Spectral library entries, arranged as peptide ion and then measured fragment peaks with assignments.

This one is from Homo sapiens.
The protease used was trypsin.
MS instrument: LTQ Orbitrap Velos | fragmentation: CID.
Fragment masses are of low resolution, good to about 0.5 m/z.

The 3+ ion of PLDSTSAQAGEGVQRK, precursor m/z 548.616
<peaks>
183.09 [5];
211.12 [4] b(2);
294.27 [2] y(5)^2;
303.15 [1];
326.24 [4] b(3);
327.51 [2];
387.25 [3] y(7)^2;
413.14 [2];
414.18 [2];
422.83 [1];
431.36 [2];
444.48 [1];
456.43 [1];
459.16 [2];
468.29 [1];
477.46 [2];
478.49 [3];
480.42 [1];
482.45 [1];
485.42 [1];
486.20 [1];
487.08 [1];
488.18 [2];
494.09 [3];
495.19 [2];
503.27 [1];
504.23 [1];
505.17 [2];
512.16 [4];
513.13 [8];
514.26 [3];
517.67 [1];
521.18 [2];
522.27 [3] y(10)^2;
565.73 [5];
566.50 [3];
583.32 [1];
587.42 [4] y(5);
588.45 [1] y(5) isotope;
601.41 [2];
616.36 [10] y(12)^2;
617.33 [2];
633.49 [1];
643.31 [1];
654.30 [1];
660.05 [26] y(13)^2;
661.01 [6];
669.56 [1];
690.59 [1];
699.73 [2];
708.58 [7];
709.62 [4];
716.66 [5];
717.62 [100] y(14)^2;
718.53 [20];
756.45 [1];
764.97 [1];
765.65 [1];
773.84 [25] y(15)^2;
774.57 [17];
775.66 [2];
800.34 [2];
844.53 [5] y(8);
845.57 [2] y(8) isotope
</peaks>
Confidence: 0.99